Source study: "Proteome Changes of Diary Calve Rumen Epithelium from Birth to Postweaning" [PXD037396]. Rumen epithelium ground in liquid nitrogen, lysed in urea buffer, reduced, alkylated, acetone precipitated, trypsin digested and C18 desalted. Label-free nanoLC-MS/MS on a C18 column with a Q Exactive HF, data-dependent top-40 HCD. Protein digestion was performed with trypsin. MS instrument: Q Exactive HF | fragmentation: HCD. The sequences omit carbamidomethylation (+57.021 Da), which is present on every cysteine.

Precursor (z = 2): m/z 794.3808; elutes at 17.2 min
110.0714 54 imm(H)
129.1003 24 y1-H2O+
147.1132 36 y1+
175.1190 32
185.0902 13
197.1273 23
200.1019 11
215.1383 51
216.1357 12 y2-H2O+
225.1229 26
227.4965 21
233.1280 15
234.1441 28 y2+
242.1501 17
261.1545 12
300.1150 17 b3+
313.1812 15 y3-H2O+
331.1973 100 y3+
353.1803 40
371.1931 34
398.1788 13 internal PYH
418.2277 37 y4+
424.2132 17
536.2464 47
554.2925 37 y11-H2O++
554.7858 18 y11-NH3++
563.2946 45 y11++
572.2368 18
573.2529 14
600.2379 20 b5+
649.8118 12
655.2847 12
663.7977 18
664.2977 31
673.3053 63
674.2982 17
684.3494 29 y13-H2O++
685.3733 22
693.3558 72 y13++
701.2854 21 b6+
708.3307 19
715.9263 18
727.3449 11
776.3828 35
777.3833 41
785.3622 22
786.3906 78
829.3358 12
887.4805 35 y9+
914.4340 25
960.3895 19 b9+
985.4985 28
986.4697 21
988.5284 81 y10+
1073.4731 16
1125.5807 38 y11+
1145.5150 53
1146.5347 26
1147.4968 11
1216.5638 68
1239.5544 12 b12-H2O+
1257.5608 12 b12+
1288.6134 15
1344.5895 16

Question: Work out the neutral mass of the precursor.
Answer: Applying (m/z − 1.00728) × 2 yields 1586.747 Da.

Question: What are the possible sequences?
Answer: SDPYHTTTGPLSPSK, confident, 99%
Probably mixed in: ELQACAQLHGNSMK [z=2] - 371.19 [b3+], 536.25 [y5+], 673.31 [y6+], 786.39 [y7+], 914.43 [b8+], 1145.52 [y10+]